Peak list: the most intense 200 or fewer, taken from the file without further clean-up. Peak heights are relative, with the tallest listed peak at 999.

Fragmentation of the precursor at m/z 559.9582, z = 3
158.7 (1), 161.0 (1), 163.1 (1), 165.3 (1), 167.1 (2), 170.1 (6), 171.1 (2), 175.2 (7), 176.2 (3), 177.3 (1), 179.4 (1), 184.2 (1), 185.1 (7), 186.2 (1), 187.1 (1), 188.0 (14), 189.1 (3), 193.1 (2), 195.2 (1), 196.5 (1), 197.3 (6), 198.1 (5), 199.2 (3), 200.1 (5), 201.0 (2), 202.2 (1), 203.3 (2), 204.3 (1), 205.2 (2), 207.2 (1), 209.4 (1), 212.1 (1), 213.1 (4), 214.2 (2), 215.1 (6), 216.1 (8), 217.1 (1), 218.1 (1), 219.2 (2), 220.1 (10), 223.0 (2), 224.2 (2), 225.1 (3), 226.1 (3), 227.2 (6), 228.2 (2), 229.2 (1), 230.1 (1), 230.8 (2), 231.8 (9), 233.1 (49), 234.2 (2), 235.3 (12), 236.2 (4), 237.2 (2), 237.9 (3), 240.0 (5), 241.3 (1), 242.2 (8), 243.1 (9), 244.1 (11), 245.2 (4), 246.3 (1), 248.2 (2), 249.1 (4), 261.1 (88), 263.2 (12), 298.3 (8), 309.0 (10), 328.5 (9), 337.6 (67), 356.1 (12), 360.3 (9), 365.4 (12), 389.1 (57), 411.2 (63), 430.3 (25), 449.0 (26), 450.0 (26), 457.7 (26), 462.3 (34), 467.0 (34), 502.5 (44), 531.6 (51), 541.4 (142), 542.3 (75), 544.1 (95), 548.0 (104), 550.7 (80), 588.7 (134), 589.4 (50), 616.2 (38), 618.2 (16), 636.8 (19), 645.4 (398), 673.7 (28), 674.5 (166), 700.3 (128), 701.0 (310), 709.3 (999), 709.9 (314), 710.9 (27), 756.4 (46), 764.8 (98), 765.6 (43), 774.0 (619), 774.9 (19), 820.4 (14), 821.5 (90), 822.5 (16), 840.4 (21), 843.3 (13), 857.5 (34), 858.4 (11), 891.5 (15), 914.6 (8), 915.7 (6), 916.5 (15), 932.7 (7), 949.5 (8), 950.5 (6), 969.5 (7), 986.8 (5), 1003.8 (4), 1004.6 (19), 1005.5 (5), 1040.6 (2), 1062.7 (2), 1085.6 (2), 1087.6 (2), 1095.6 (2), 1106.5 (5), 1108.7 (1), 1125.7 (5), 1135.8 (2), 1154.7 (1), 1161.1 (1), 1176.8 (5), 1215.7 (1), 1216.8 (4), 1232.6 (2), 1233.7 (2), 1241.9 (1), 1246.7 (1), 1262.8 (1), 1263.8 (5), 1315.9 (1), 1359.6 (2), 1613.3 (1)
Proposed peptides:
- MEQINIQFPDGNK[+8.0142]K[+8.0142]	99%
Mods: a heavy SILAC label on K13 and a heavy SILAC label on K14
Elemental formula: C60[13C]12H116N16[15N]4O23S
Theoretical neutral mass: 1676.8527 Da
Precursor mass error: +0.0 ppm
Matched intensity: 61%
Backbone bonds with an ion: 8 of 13
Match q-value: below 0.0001
Organism: Staphylococcus aureus
Neutral mass: 1676.853 Da
Order not fixed by the main ion series: I6-Q7, P9-D10, G11-K14
Interpreted peaks:
m/z 233.1: a2
m/z 261.1: b2
m/z 337.6: y6++
m/z 389.1: b3
m/z 411.2: y7++
m/z 462.3: y4
m/z 502.5: b4
m/z 588.7: y10++
m/z 616.2: b5
m/z 645.4: y11++
m/z 674.5: y6
m/z 700.3: y12-H2O++
m/z 709.3: y12++
m/z 764.8: y13-H2O++
m/z 774.0: y13++
m/z 821.5: y7
m/z 822.5: y7 13C
m/z 840.4: b7-NH3
m/z 857.5: b7
m/z 858.4: b7 13C

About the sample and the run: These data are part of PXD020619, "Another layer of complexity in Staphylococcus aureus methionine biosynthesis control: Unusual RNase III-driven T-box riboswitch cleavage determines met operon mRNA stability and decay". Sample: Staphylococcus aureus subsp. aureus str. Newman. The sample: strain: Newman; material: cells; medium: chemically defined medium without methionine; treatment: methionine addition after methionine deprivation; dose: 10 mM methionine. The protease used was trypsin. MS2 resolution: low (0.5 m/z tolerance).